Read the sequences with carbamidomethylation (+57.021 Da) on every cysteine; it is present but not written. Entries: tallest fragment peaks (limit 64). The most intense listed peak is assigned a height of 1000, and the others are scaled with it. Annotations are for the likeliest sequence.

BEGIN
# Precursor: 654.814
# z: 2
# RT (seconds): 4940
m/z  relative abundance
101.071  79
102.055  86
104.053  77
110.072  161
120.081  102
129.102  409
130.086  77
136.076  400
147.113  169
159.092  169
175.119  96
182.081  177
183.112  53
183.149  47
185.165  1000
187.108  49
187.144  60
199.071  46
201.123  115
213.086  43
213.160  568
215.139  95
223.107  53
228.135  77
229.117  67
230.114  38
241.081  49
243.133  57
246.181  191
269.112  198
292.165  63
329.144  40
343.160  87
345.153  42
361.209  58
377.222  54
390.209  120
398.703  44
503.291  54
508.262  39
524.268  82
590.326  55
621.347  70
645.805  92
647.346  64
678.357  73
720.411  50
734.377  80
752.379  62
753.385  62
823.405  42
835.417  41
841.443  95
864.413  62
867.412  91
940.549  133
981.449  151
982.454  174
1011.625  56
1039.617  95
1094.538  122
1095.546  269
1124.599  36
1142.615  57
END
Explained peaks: 147.113 (y1 +K), 246.181 (y2 +V), 377.222 (y3 +M), 508.262 (y4 +M), 621.347 (y5 +L), 720.411 (y6 +V), 129.102 (y1-H2O), 130.086 (y1-NH3), 241.081 (b2-NH3), 101.071 (a1), 230.114 (a2), 645.805 (precursor-H2O^2), 102.055 (imm(E)), 104.053 (imm(M))
Sequences that fit:
1. QEDSEVLMMVK, 90%
PTMs: none
Theoretical neutral mass: 1307.6101 Da
Intensity explained: 20%
Bonds covered: 6 of 10
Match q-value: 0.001
From protein: Protein CutA homolog (NEMVEDRAFT_v1g247162, A7SSM1)
Residues: 56-66
Taxon: Nematostella vectensis
Observed mass: 1307.613 Da
Residues whose order the peaks leave open: Q1-E5

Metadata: Sample species: Nematostella vectensis. The proteins were cleaved with trypsin. Peptides were fragmented with HCD and the spectra were recorded on Q Exactive.